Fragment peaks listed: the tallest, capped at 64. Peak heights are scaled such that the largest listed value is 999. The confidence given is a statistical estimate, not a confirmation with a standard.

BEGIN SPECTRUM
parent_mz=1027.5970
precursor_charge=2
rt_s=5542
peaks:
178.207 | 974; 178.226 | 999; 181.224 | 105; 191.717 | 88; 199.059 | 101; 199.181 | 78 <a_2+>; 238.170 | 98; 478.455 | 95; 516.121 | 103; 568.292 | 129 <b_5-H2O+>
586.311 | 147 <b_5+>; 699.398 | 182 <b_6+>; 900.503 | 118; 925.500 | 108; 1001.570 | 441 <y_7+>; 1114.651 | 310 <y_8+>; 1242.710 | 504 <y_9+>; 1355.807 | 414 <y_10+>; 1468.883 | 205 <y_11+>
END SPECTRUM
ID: LIETELLQLTQLELK[+114.0429]R, probability 0.90
PTMs: a diglycine remnant of ubiquitin on K15 | Elemental formula: C91H160N24O29 | Calculated mass: 2053.1783 Da | Bonds covered: 5 of 15 | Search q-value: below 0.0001 | Source protein: E3 ubiquitin-protein ligase LRSAM1 (LRSAM1, Q6UWE0) | Location: 477-492 | Neutral mass: 2053.179 Da

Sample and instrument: Species: Homo sapiens. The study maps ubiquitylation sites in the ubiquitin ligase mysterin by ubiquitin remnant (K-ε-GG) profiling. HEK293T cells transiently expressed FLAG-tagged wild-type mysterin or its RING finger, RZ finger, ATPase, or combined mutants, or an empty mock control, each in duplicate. Digestion: trypsin. Acquired on Orbitrap Fusion Lumos with HCD.